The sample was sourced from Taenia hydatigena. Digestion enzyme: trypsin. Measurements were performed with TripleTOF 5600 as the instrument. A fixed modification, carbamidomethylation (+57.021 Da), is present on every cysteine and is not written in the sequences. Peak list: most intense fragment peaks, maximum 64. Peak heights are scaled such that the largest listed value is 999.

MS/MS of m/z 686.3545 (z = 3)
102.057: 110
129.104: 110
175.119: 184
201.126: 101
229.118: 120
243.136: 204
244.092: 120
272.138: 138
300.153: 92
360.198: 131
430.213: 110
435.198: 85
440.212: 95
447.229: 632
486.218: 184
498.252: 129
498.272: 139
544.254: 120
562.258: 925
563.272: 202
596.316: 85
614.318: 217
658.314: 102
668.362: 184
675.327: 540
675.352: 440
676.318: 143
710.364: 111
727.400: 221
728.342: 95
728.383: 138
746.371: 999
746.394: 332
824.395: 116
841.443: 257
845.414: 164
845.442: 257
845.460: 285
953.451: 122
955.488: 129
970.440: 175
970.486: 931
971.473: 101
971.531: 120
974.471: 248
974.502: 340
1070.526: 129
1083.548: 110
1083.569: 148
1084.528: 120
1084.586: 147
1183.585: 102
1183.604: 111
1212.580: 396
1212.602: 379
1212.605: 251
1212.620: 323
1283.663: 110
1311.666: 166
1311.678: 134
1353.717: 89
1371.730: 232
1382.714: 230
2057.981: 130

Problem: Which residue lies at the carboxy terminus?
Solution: R = arginine.

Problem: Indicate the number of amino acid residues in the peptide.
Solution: It contains 18 residues.

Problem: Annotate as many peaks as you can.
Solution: {"y1": 175.119, "DI internal": 229.118, "LE internal": 243.136, "QD internal": 244.092, "y2-NH3": 272.138, "EVA internal": 300.153, "y3": 360.198, "y4": 447.229, "LEQD internal": 486.218, "y5-H2O": 544.254, "y5": 562.258, "b5": 614.318, "y6-NH3": 658.314, "y6": 675.352, "b6-NH3": 710.364, "b6": 727.400, "y7": 746.371, "b7": 841.443, "y8": 845.442, "b8-NH3": 953.451, "b8": 970.486, "y9": 974.502, "b9": 1083.569, "b10": 1212.605, "b11": 1311.678, "b12": 1382.714}

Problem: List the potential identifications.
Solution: KLEQDINELEVALDSANR (firm)

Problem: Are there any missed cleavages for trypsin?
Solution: It contains 1, located after K1.

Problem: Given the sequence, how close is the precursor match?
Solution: Using the theoretical m/z of 686.3552, one obtains an error of -1.0 ppm.

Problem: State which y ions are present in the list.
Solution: y1, y3, y4, y5, y6, y7, y8 and y9.